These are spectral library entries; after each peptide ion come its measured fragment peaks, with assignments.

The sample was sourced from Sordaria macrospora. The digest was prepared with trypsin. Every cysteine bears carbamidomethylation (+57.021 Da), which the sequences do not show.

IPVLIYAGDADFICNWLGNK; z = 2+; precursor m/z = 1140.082
159.090 3 W immonium
169.134 11 int PV-CO
183.149 5 a2
197.128 26 int PV
199.182 3 int LI-CO
206.051 2
211.143 24 b2
227.176 4 int LI
258.168 2
261.159 2 y2
301.840 7
304.359 2
310.212 100 b3
318.177 12 y3
348.193 3 int IYA
395.301 33 a4
407.318 3
423.296 82 b4
431.264 11 y4
461.159 3 int CNW
508.386 8 a5
536.381 18 b5
544.314 3
586.357 17 int PVLIY
617.341 9 y5
629.384 3
657.395 13 int PVLIYA
699.444 3 b6
731.376 7 y6
770.483 4 b7
874.369 3
891.423 27 y7
1004.487 4 y8
1151.539 14
1152.557 12
1265.620 4
1266.584 6 y10
1337.634 7 y11
1338.608 6
1453.637 7
1509.665 39 y13
1580.699 18 y14
1581.721 32
1727.810 4
1743.753 18 y15
1744.782 50
1856.815 17
1969.950 4 y17
2032.594 5
Estimated probability: 0.99

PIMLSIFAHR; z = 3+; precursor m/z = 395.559
86.097 90 L/I immonium
110.072 12 H immonium
120.081 79 F immonium
155.093 1
156.077 1
156.593 4 y2++
158.092 2 y1-NH3
169.134 6
172.116 7
173.129 5 int LS-CO
175.119 36 y1
183.149 52 a2
187.107 2
191.118 4
192.111 3 y3++
201.123 5 int LS
207.099 10
209.103 5 int AH
211.144 31 b2
217.137 39 int IM-CO
228.172 2
245.132 16 int IM
251.151 3
265.646 11 y4++
280.166 7
288.203 1
295.151 5 y2-NH3
296.195 1
298.176 4
301.788 2
312.178 26 y2
314.152 9 int MLS-H2O
318.181 2
332.163 8 int MLS
342.184 28 b3
348.181 2
356.172 5 int FAH
365.255 2
365.704 2 y6++
366.187 5 y3-NH3
383.215 70 y3
393.247 9
411.206 4
411.260 2
427.278 2
429.217 7
445.247 1 int IMLS
455.271 11 b4
466.301 2
470.253 2
496.296 1
503.284 3
513.256 6 y4-NH3
514.306 5 a5
524.291 17 b5-H2O
530.283 100 y4
542.298 16 b5
637.368 4 b6-H2O
643.368 13 y5
730.400 47 y6
825.471 1 y7-H2O
843.484 18 y7
974.531 2 y8
1034.942 1
Estimated probability: 0.99

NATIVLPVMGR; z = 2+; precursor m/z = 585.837
84.044 3
86.097 16 L/I immonium
87.056 2 a1
88.040 1
101.071 1
102.055 2
113.071 1
120.081 4
129.102 2
136.075 2
141.065 4
155.081 1
158.092 21 a2
166.086 3
169.060 3 b2-NH3
169.133 3 int PV-CO
175.118 4 y1
185.165 2 int IV-CO
186.087 22 b2
187.144 9 int TI-CO
197.128 4 int PV
199.179 3
213.159 3 int IV
215.138 8 int TI
225.097 3
232.140 3 y2
251.115 1
252.097 1
259.138 1 a3
268.165 3
269.125 44 b3-H2O
270.108 5 b3-NH3
275.169 2
280.155 2 y5++
287.135 12 b3
296.196 2 int TIV-H2O
314.209 5 int TIV
337.187 1
346.154 2 y3-NH3
354.213 2
355.197 2
363.180 1 y3
382.208 18 b4-H2O
383.193 2 b4-NH3
400.217 3 b4
462.261 3
464.249 2
472.765 5
481.273 4 b5-H2O
482.258 4 b5-NH3
499.284 6 b5
524.800 1
542.274 6 y5-NH3
559.302 72 y5
562.344 1
655.353 2 y6-NH3
672.385 47 y6
771.453 100 y7
790.444 2
847.461 3
884.537 49 y8
944.517 3
965.708 1
985.587 30 y9
Estimated probability: 0.99